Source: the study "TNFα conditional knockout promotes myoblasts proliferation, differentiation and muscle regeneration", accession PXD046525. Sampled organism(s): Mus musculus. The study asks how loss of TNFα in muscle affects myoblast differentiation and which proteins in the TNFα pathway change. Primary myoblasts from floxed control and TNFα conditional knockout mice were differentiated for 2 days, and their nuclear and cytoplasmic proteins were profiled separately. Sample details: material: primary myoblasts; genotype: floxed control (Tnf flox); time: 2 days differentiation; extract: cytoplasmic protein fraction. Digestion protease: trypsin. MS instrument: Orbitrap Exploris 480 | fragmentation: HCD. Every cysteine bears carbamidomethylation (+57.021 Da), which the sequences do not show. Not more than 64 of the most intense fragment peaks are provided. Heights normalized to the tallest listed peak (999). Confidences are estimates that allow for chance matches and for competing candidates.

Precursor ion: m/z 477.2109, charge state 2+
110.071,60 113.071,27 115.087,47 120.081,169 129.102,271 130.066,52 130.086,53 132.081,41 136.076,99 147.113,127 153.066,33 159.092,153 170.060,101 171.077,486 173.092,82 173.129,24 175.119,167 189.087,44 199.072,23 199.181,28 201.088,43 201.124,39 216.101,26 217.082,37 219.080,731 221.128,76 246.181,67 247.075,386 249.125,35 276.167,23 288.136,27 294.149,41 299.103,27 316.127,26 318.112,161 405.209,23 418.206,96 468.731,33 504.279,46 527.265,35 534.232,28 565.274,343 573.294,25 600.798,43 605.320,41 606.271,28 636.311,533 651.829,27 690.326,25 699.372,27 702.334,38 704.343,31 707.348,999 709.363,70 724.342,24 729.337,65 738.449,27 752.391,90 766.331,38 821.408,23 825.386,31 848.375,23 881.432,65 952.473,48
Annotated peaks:
  120.081 imm. F
  175.119 y1
  219.080 a2
  247.075 b2
  318.112 b3
  418.206 y3
  565.274 y4
  636.311 y5
  690.326 y6-NH3
  707.348 y6
Candidate: DMAAFNER
Estimated confidence: very strong, 99%
Mods: none; Theoretical neutral mass: 952.4073 Da; Precursor mass error: -0.0 ppm; Matched intensity: 53%; Bonds covered: 5 of 7; Protein: NADP-dependent malic enzyme (Me1, P06801); Protein's organism: Mus musculus; Measured neutral mass: 952.407 Da